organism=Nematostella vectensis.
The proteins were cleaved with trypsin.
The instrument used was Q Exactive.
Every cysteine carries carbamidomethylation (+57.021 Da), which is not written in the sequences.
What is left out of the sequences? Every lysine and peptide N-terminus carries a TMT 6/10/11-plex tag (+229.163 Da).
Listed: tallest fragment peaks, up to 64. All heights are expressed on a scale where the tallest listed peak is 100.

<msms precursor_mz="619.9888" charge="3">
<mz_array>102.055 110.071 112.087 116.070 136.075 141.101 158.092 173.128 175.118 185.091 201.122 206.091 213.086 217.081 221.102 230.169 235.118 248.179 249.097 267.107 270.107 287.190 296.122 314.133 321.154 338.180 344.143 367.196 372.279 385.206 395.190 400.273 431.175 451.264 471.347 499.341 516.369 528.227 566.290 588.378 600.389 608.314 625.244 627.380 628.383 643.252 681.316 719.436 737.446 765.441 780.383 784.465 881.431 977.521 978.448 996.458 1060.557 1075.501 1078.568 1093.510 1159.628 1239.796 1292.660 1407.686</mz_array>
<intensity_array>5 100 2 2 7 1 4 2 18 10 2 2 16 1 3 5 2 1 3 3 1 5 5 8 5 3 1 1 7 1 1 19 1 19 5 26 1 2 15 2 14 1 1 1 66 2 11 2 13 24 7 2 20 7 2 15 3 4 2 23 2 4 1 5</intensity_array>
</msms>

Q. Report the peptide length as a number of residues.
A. 14 amino acid residues.

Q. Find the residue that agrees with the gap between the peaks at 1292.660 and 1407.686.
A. The gap equals 115.026 and corresponds to aspartate (D), which has a residue mass of 115.027.

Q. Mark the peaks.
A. 102.06 (Imm-E), 110.07 (Imm-H), 112.09 (Imm-R-NH3), 136.08 (Imm-Y), 158.09 (y1-NH3), 173.13 (int(TV-CO)), 175.12 (y1), 185.09 (int(PD-CO)), 201.12 (int(TV)), 213.09 (int(PD)), 217.08 (int(DT)), 230.17 (intact tag), 235.12 (int(HP)), 249.10 (int(EH-H2O)), 267.11 (int(EH)), 287.19 (b1), 296.12 (int(PDT-H2O)), 314.13 (int(PDT)), 321.15 (y2-NH3), 338.18 (y2), 344.14 (int(DDL)), 372.28 (a2), 400.27 (b2), 431.18 (int(DTVD)), 451.26 (y3), 471.35 (a3), 499.34 (b3), 528.23 (int(PDTVD)), 566.29 (y4), 600.39 (a4), 628.38 (b4), 643.25 (int(PDTVDD)), 681.32 (y5), 737.45 (a5), 765.44 (b5), 780.38 (y6), 881.43 (y7), 977.52 (b7), 978.45 (y8-H2O), 996.46 (y8), 1060.56 (b8-H2O), 1075.50 (y9-H2O), 1078.57 (b8), 1093.51 (y9), 1159.63 (b9-H2O), 1292.66 (b10), 1407.69 (b11)

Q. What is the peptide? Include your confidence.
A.
1. GLVEHPDTVDDLYR [0.99]

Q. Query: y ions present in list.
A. y1, y2, y3, y4, y5, y6, y7, y8 and y9.

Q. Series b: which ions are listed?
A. b1, b2, b3, b4, b5, b7, b8, b10 and b11.

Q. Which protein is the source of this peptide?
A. Transportin-3 (NEMVEDRAFT_v1g174976, A7SW84), residues 746 to 759.

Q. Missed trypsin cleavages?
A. No, none.